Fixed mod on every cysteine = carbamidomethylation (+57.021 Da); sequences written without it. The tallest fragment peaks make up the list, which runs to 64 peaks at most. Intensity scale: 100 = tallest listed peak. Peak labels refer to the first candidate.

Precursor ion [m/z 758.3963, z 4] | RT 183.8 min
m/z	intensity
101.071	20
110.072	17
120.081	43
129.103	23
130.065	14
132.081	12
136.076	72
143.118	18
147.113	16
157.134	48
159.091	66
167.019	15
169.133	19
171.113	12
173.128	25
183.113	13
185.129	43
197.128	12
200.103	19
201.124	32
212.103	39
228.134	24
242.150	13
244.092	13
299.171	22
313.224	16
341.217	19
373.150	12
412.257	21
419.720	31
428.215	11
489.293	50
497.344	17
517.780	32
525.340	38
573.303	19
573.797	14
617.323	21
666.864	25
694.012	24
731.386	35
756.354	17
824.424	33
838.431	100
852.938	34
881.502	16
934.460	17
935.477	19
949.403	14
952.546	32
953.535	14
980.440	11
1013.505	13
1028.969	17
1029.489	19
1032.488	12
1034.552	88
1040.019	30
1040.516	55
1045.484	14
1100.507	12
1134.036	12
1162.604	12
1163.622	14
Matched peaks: 147.113 [y1+ +K]; 489.293 [y3+ +WR]; 838.431 [y6+ +PHD]; 419.720 [y6++]; 1034.552 [y8+ +PV]; 517.780 [y8++]; 1162.604 [y9+ +Q]; 617.323 [y10++ +A]; 666.864 [y11++ +V]; 731.386 [y12++ +E]; 824.424 [y13++ +W]; 852.938 [y14++ +G]; 934.460 [y15++ +Y]; 1040.019 [y17++ +PN]; 185.129 [b2+ +AL]; 412.257 [b5+ +LGG]; 525.340 [b6+ +L]; 881.502 [b9+ +IQD]; 952.546 [b10+ +A]; 129.103 [y1-H2O+]; 573.303 [y9-NH3++]; 157.134 [a2+]; 497.344 [a6+]; 143.118 [internal LG-CO]; 169.133 [internal PV-CO]; 171.113 [internal LG]; 197.128 [internal PV]; 200.103 [internal AQ]; 212.103 [internal PN]; 228.134 [internal LGG]; 242.150 [internal IQ]; 244.092 [internal QD]; 299.171 [internal VAQ]; 341.217 [internal LLGG]; 373.150 [internal GWE]; 428.215 [internal IQDA]; 101.071 [Imm-Q]; 110.072 [Imm-H]; 136.076 [Imm-Y]; 159.091 [Imm-W]; 1040.516 [y17++ M+1]
Putative peptide: ALLGGLIQDAPNYGWEVAQPVPHDWRK (confidence 0.99)
PTMs: none
Chemical formula: C140H208N38O38
Error: +1.6 ppm
Intensity explained: 76%
Bond coverage: 16 of 26
Organism: Homo sapiens
Observed mass: 3029.556 Da
Order not shown by the fragments: A1-L2, L3-G5, I7-D9, P11-N12, P20-V21, P22-D24, W25-R26

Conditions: The sample is from Homo sapiens. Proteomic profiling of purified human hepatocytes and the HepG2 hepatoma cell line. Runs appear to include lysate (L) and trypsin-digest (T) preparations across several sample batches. Experimental condition: method: Q Exactive, LC-MS/MS. Fragment ions were generated by HCD.